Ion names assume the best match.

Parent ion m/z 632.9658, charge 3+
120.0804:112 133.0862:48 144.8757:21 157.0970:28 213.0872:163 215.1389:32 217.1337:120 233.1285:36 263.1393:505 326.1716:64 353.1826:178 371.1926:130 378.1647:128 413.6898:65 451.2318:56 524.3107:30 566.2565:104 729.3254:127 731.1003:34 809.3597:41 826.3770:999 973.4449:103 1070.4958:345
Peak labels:
immonium F	120.0804
PD internal	213.0872
a2	215.1389
PDL internal	326.1716
b3-H2O	353.1826
b3	371.1926
y6 2+	413.6898
y3	451.2318
y4	566.2565
y5	729.3254
y6-NH3	809.3597
y6	826.3770
y7	973.4449
y8	1070.4958
Peptide call: ELQMPDLPFPYDFER (confident)
Modifications: none | Elemental formula: C88H125N19O26S | Monoisotopic mass: 1895.8764 Da | Precursor error: -0.4 ppm | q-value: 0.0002 | Neutral mass: 1895.876 Da | Stretches of unproven order: E1-Q3, M4-L7, F13-R15

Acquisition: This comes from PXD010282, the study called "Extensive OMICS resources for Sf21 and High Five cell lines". Species listed for the study: Spodoptera frugiperda and Trichoplusia ni. Recorded for this sample: strain: High Five; material: cells; extract: tryptic peptides, high pH reversed-phase prefractionated; method: MaxQuant Andromeda peak list, HCD FTMS. Digestion enzyme: trypsin. The peak lists were processed by MaxQuant, which moves fragments of known charge to their 1+ m/z.